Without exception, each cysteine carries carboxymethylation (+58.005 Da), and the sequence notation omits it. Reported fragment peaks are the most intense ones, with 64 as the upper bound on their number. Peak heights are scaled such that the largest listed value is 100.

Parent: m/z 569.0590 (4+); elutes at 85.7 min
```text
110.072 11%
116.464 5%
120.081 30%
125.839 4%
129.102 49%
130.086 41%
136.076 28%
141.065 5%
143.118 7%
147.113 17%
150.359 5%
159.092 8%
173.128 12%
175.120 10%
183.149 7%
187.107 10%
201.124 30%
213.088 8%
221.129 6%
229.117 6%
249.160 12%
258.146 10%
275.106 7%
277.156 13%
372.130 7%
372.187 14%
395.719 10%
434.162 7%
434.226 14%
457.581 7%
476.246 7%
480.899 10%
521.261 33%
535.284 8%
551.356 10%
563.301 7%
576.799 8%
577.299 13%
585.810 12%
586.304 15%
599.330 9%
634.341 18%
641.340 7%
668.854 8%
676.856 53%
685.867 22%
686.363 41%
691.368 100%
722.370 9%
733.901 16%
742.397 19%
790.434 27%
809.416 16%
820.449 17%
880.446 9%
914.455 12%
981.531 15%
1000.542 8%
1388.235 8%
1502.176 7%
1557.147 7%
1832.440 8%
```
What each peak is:
147.113 y(1)
434.226 y(4)
521.261 y(5)
634.341 y(6)
691.368 y(7)
790.434 y(8)
395.719 y(8)++
372.187 b(3)
535.284 b(9)++
585.810 b(10)++
685.867 b(12)++
457.581 b(12)+++
742.397 b(13)++
820.449 b(15)++
129.102 y(1)-H2O
130.086 y(1)-NH3
258.146 y(2)-H2O
576.799 b(10)-H2O++
577.299 b(10)-NH3++
676.856 b(12)-H2O++
733.901 b(13)-NH3++
173.128 internal IS-CO
201.124 internal IS
136.076 imm. Y
Assignment: NKEPRPPSYTISIVGLSGTEK
Confidence in the match: near certain, 99%
Modifications: none | Elemental formula: C100H165N27O33 | Matched intensity: 60% | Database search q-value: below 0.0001 | From protein: Rho GTPase-activating protein 5 (ARHGAP5, Q13017) | Taxon: Homo sapiens | Residues whose order the peaks leave open: N1-E3, P4-Y9, I11-S12, G18-E20

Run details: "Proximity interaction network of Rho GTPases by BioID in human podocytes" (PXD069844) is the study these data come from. Origin (species): Homo sapiens. Conditions of this sample: material: immortalized podocytes, streptavidin pulldown; treatment: BioID bait Cdc42; genotype: wild type. The sample was digested using trypsin. Run on Orbitrap Fusion.